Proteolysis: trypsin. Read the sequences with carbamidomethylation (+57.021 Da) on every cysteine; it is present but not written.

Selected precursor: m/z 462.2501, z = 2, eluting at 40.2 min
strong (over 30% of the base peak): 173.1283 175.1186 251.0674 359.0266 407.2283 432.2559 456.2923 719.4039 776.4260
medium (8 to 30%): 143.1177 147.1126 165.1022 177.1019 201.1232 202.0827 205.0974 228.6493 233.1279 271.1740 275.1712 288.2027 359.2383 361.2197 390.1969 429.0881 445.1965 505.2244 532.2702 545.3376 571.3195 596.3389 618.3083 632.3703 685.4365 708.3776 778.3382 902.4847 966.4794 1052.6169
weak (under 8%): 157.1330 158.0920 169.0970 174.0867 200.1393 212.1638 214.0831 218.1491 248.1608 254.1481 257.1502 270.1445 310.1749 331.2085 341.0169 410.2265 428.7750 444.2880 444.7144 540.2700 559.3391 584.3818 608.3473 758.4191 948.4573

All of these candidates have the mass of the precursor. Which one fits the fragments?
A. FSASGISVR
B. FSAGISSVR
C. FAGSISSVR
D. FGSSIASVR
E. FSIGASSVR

D, i.e. FGSSIASVR. How many b and y ions does each candidate match? 3 for A, 3 for B, 3 for C, 8 for D and 3 for E.

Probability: 99%
Peak assignments: 175.1186 y1, 432.2559 y4, 776.4260 y8, 719.4039 y7, 177.1019 a2, 632.3703 y6, 205.0974 b2, 545.3376 y5, 361.2197 y3, 158.0920 y1-NH3, 758.4191 y8-H2O